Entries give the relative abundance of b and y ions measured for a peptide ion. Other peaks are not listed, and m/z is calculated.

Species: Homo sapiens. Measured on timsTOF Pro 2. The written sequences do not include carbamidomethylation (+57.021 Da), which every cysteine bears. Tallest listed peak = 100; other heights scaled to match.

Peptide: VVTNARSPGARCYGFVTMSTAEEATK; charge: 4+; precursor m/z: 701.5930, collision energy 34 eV
mz[448.240] = 24 y4
mz[577.283] = 29 y5
mz[648.320] = 100 y6
mz[728.405] = 25 b7
mz[745.370] = 22 b14++
mz[749.368] = 31 y7
mz[818.904] = 52 b15++
mz[836.400] = 91 y8
mz[868.438] = 53 b16++
mz[882.479] = 21 b9
mz[918.962] = 27 b17++
mz[967.440] = 26 y9
mz[984.483] = 33 b18++
mz[989.953] = 19 y18++
mz[1027.999] = 21 b19++
mz[1068.488] = 38 y10
mz[1114.041] = 34 b21++
mz[1178.562] = 13 b22++

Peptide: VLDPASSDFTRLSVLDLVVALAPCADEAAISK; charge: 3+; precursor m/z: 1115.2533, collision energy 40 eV
mz[531.250] = 53 y10++
mz[583.309] = 38 b6
mz[658.829] = 76 y13++
mz[733.373] = 44 y7
mz[801.430] = 83 b15++
mz[804.410] = 37 y8
mz[858.944] = 15 b16++
mz[915.486] = 41 b17++
mz[964.440] = 35 y9
mz[965.020] = 65 b18++
mz[1014.554] = 62 b19++
mz[1050.073] = 79 b20++
mz[1061.493] = 66 y10
mz[1106.615] = 83 b21++
mz[1132.530] = 37 y11
mz[1142.133] = 100 b22++
mz[1245.614] = 32 y12
mz[1302.669] = 15 b12
mz[1316.651] = 49 y13
mz[1389.701] = 26 b13
mz[1415.720] = 31 y14

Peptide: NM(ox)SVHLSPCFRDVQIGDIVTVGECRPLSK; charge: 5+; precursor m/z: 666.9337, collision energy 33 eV
mz[349.118] = 45 b3
mz[444.282] = 30 y4
mz[473.742] = 46 y8++
mz[523.277] = 45 y9++
mz[573.800] = 63 y10++
mz[585.245] = 32 b5
mz[600.383] = 37 y5
mz[623.335] = 60 y11++
mz[679.877] = 44 y12++
mz[698.329] = 47 b6
mz[760.413] = 39 y6
mz[765.901] = 31 y14++
mz[780.358] = 58 b13++
mz[785.361] = 41 b7
mz[822.443] = 33 y15++
mz[844.388] = 44 b14++
mz[886.472] = 40 y16++
mz[889.456] = 67 y7
mz[900.930] = 46 b15++
mz[929.440] = 37 b16++
mz[946.477] = 100 y8
mz[986.954] = 74 b17++
mz[993.520] = 31 y18++
mz[1042.444] = 26 b9
mz[1043.496] = 28 b18++
mz[1045.546] = 31 y9
mz[1093.030] = 53 b19++
mz[1143.554] = 15 b20++
mz[1146.594] = 23 y10
mz[1245.662] = 57 y11

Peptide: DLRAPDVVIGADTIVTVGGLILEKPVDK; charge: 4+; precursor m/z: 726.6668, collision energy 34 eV
mz[385.219] = 69 b3
mz[414.745] = 70 y7++
mz[433.740] = 60 b8++
mz[458.261] = 74 y4
mz[471.287] = 66 y8++
mz[490.282] = 82 b9++
mz[553.309] = 83 b5
mz[554.311] = 64 b11++
mz[556.340] = 62 y10++
mz[584.850] = 81 y11++
mz[586.356] = 55 y5
mz[634.385] = 44 y12++
mz[662.349] = 41 b13++
mz[668.336] = 80 b6
mz[684.909] = 26 y13++
mz[715.398] = 50 y6
mz[734.443] = 49 y14++
mz[767.405] = 64 b7
mz[768.425] = 62 b15++
mz[790.985] = 59 y15++
mz[828.483] = 28 y7
mz[841.509] = 40 y16++
mz[866.473] = 100 b8
mz[868.483] = 20 b17++
mz[899.022] = 69 y17++
mz[934.541] = 81 y18++
mz[941.567] = 23 y8
mz[963.051] = 88 y19++
mz[979.557] = 32 b9
mz[1019.593] = 49 y20++
mz[1054.651] = 31 y9
mz[1107.616] = 58 b11
mz[1111.672] = 38 y10
mz[1168.694] = 58 y11
mz[1267.762] = 18 y12
mz[1323.690] = 36 b13
mz[1368.810] = 21 y13
mz[1467.878] = 36 y14

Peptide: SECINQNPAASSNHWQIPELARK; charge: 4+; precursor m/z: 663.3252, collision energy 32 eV
mz[244.171] = 33 y4++
mz[357.219] = 52 y6++
mz[374.251] = 46 y3
mz[377.113] = 76 b3
mz[413.761] = 57 y7++
mz[487.335] = 57 y4
mz[490.197] = 26 b4
mz[604.240] = 31 b5
mz[616.378] = 55 y5
mz[713.430] = 100 y6
mz[732.298] = 50 b6
mz[739.897] = 49 y12++
mz[783.413] = 60 y13++
mz[818.931] = 62 y14++
mz[826.515] = 39 y7
mz[846.341] = 46 b7
mz[848.860] = 80 b15++
mz[854.450] = 59 y15++
mz[902.976] = 53 y16++
mz[954.573] = 78 y8
mz[959.998] = 45 y17++
mz[1014.431] = 31 b9
mz[1081.048] = 46 y19++
mz[1140.652] = 31 y9
mz[1217.606] = 33 y21++

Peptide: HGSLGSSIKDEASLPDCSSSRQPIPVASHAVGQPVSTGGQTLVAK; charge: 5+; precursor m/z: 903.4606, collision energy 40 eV
mz[434.238] = 43 b9++
mz[437.753] = 55 y9++
mz[491.751] = 100 b10++
mz[531.350] = 42 y5
mz[556.273] = 58 b11++
mz[579.330] = 66 y12++
mz[626.289] = 50 b7
mz[739.373] = 14 b8
mz[773.452] = 41 y8
mz[825.452] = 56 y17++
mz[867.468] = 39 b9
mz[874.499] = 38 y9
mz[904.487] = 32 y19++
mz[961.531] = 43 y10
mz[1002.547] = 60 y21++
mz[1157.652] = 36 y12
mz[1285.711] = 28 y13
mz[1441.801] = 12 y15

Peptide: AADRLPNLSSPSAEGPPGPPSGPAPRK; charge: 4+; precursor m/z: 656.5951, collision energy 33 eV
mz[258.108] = 33 b3
mz[312.677] = 38 b6++
mz[313.193] = 46 y6++
mz[369.698] = 39 b7++
mz[400.267] = 47 y3
mz[405.235] = 49 y8++
mz[414.210] = 45 b4
mz[426.240] = 38 b8++
mz[453.761] = 65 y9++
mz[471.304] = 21 y4
mz[513.272] = 46 b10++
mz[527.294] = 49 b5
mz[530.799] = 36 y11++
mz[568.357] = 34 y5
mz[579.325] = 68 y12++
mz[605.315] = 49 b12++
mz[607.836] = 45 y13++
mz[624.346] = 37 b6
mz[625.378] = 44 y6
mz[672.357] = 52 y14++
mz[705.355] = 43 b14++
mz[707.875] = 38 y15++
mz[712.410] = 23 y7
mz[738.389] = 52 b7
mz[751.392] = 31 y16++
mz[799.918] = 100 y17++
mz[809.463] = 32 y8
mz[843.434] = 35 y18++
mz[851.473] = 28 b8
mz[886.950] = 40 y19++
mz[906.516] = 3 y9
mz[938.505] = 40 b9
mz[943.492] = 33 y20++
mz[963.537] = 32 y10
mz[1000.513] = 4 y21++
mz[1025.537] = 38 b10
mz[1060.590] = 27 y11
mz[1157.643] = 30 y12
mz[1209.622] = 23 b12
mz[1214.664] = 25 y13
mz[1466.723] = 15 b15